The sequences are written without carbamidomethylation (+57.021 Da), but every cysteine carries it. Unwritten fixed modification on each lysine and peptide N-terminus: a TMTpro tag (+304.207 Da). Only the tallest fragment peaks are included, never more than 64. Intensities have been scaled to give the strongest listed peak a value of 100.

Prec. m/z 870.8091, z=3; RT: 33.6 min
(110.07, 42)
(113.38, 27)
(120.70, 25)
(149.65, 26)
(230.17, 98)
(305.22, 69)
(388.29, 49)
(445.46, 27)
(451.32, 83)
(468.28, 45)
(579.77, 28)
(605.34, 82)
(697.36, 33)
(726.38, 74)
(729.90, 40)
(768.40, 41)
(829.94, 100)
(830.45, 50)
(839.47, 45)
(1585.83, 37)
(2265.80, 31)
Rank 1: YHYKEEAEIICDK, almost certain
Elemental formula: C99[13C]21H187N21[15N]6O34S | Backbone bonds with an ion: 8 of 12 | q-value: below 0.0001 | Order not shown by the fragments: K4-E6, A7-E8, C11-D12
Identified fragments:
  110.07 imm. H
  305.22 cleaved tag
  451.32 y1
  468.28 b1
  605.34 b2
  697.36 y9-NH3²⁺
  726.38 y3
  729.90 b6²⁺
  768.40 b3
  829.94 b8²⁺
  839.47 y4

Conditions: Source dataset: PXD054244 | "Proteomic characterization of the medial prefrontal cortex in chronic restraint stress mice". Sample species: Mus musculus. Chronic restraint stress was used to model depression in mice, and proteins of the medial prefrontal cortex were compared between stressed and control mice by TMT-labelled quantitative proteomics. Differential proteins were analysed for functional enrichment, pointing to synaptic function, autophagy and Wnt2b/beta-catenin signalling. Experimental condition: material: medial prefrontal cortex. Proteolysis: trypsin. MS instrument: Orbitrap Fusion Lumos.